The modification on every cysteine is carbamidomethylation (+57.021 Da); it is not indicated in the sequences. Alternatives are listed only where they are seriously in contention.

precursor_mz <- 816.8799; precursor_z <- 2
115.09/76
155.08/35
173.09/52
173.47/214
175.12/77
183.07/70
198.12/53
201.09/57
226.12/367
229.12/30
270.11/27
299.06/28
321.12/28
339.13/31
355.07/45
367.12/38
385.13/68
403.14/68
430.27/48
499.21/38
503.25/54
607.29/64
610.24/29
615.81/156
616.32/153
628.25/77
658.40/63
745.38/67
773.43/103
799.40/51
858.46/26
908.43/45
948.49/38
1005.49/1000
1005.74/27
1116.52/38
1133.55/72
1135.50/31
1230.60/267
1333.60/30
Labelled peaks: 175.12 -> y(1) +R; 430.27 -> y(4) +AAL; 745.38 -> y(7) +EGE; 908.43 -> y(8) +Y; 1005.49 -> y(9) +P; 503.25 -> y(9)^2; 1133.55 -> y(10) +Q; 1230.60 -> y(11) +P; 615.81 -> y(11)^2; 201.09 -> b(2) +EA; 403.14 -> b(4) +SD; 628.25 -> b(6) +PQ; 1116.52 -> y(10)-NH3; 607.29 -> y(11)-NH3^2; 183.07 -> b(2)-H2O; 270.11 -> b(3)-H2O; 385.13 -> b(4)-H2O; 610.24 -> b(6)-H2O; 173.09 -> a(2); 198.12 -> internal PQ-CO; 226.12 -> internal PQ
Likeliest peptide: EASDPQPYEGEAALR [99%]
Modifications: none
Calculated mass: 1631.7427 Da
Mass error: +1.5 ppm
Matched intensity: 72%
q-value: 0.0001
Order not fixed by the main ion series: E1-A2, S3-D4, E9-E11, A12-L14

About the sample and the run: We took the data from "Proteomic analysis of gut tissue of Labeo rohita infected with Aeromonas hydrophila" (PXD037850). The sample was obtained from Labeo rohita. Conditions of this sample: material: intestine tissue; treatment: vehicle (PBS injection); time: 48 hours post infection. Enzyme used for proteolysis: trypsin. Mass spectrometer: Orbitrap Fusion. Fragmentation method: HCD.